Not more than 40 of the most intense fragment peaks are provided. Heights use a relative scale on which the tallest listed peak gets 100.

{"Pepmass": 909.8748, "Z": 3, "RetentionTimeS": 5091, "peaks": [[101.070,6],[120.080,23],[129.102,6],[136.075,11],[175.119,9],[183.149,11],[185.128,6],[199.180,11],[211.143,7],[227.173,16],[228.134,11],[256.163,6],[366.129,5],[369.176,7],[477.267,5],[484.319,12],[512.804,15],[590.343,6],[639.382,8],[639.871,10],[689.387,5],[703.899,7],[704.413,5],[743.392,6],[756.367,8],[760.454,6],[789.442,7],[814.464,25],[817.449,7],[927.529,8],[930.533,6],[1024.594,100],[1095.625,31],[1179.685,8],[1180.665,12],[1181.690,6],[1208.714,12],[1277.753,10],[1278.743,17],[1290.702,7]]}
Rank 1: LLYSLGASKFVVQLLAPLGC[+57.0215]LPIVR - 0.99
Modifications: carbamidomethylation on C20 | Chemical formula: C129H215N31O31S | Explained intensity: 77% | Bonds covered: 12 of 24 | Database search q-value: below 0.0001 | Order not shown by the fragments: Y3-S4, L5-V11, G19-L21, P22-V24
Marked peaks: 101.07 [imm(Q)], 120.08 [imm(F)], 136.08 [imm(Y)], 175.12 [y_1], 183.15 [internal-PL-CO], 185.13 [internal-LA], 199.18 [a_2], 211.14 [internal-PL], 227.17 [b_2], 228.13 [internal-VQ], 477.27 [b_4], 484.32 [y_4], 512.80 [y_9(2+)], 590.34 [b_11(2+)], 639.87 [b_12(2+)], 703.90 [b_13(2+)], 760.45 [b_14(2+)], 814.46 [y_7], 927.53 [y_8], 1024.59 [y_9], 1095.63 [y_10], 1179.69 [b_11], 1208.71 [y_11], 1278.74 [b_12]

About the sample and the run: The sample was taken from Arabidopsis thaliana. Protease: trypsin. The instrument used was Q Exactive Plus.